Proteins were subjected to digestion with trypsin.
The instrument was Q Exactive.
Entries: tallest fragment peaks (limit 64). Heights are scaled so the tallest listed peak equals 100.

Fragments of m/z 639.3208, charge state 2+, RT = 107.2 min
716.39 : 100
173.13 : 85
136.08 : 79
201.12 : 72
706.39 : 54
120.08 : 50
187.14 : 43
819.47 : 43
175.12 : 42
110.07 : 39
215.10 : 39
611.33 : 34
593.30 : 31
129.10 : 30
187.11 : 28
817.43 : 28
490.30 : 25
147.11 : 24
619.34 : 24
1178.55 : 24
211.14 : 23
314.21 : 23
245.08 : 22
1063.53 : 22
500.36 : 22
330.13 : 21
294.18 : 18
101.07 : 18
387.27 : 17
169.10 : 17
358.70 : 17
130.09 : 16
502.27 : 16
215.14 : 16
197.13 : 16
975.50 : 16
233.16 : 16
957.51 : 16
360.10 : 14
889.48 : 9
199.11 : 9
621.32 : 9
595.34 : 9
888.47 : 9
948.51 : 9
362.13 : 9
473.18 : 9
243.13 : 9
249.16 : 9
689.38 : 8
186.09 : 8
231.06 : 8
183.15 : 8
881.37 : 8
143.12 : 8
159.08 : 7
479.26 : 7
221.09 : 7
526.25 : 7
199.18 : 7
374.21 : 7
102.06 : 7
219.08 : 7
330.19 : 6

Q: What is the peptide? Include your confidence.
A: VDDELLNNAFK
Reliability: almost certain, 99%

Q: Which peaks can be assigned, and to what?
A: y1 at 147.11 | y2 at 294.18 | y4 at 479.26 | y5 at 593.30 | y6 at 706.39 | y7 at 819.47 | y8 at 948.51 | y9 at 1063.53 | y10 at 1178.55 | b2 at 215.10 | b3 at 330.13 | y1-H2O at 129.10 | y1-NH3 at 130.09 | a2 at 187.11 | internal DDEL at 473.18 | imm E at 102.06 | imm F at 120.08